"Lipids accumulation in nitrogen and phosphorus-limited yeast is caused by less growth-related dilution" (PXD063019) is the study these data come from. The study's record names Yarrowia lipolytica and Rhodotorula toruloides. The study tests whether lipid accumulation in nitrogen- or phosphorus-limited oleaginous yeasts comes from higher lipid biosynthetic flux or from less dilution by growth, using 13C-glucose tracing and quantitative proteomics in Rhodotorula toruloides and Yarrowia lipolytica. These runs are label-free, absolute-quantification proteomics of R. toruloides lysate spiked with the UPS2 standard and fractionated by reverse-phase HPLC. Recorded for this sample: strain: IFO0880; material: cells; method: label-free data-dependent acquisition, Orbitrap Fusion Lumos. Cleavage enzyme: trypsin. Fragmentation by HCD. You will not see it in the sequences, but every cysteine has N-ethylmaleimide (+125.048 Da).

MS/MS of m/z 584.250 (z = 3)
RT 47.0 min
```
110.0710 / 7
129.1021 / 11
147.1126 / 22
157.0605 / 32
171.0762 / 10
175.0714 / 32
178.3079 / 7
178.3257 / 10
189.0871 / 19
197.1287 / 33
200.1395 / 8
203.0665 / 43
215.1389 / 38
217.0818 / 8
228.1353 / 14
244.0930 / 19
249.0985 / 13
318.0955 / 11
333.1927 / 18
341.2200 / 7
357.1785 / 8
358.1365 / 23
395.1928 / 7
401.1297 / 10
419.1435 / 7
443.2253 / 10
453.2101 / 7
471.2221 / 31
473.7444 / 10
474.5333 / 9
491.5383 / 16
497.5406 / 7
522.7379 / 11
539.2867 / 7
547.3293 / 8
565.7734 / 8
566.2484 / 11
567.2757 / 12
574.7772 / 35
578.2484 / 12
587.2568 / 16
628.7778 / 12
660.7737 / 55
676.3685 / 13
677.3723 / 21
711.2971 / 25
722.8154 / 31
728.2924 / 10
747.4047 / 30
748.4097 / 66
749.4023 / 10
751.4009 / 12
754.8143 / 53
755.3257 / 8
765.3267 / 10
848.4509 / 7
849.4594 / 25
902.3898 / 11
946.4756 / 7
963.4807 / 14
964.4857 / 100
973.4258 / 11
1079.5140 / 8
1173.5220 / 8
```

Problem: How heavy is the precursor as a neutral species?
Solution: Neutral mass = 3 × (m/z − 1.00728) = 1749.728 Da.

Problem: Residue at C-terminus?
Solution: Lysine, i.e. K.

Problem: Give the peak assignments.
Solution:
mz,ion
147.1126,y1
765.3267,y5
902.3898,y6
973.4258,y7
522.7379,y8²⁺
587.2568,y9²⁺
660.7737,y10²⁺
711.2971,y11²⁺
474.5333,y11³⁺
754.8143,y12²⁺
578.2484,b5
129.1021,y1-H2O
628.7778,y10-CH4SO²⁺
722.8154,y12-CH4SO²⁺
215.1389,a2
110.0710,immonium H

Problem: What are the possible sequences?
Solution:
* ELSTM[Oxidation]EAAHEFCNK: confident, 99%
Likely co-fragmented peptide: SDDTAETLWK/2 at m/z 583.27, with b2 203.0665, b3 318.0955, y2 333.1927, b4 419.1435, y4 547.3293, y5 676.3685, y6 747.4047, y7 848.4509, y8 963.4807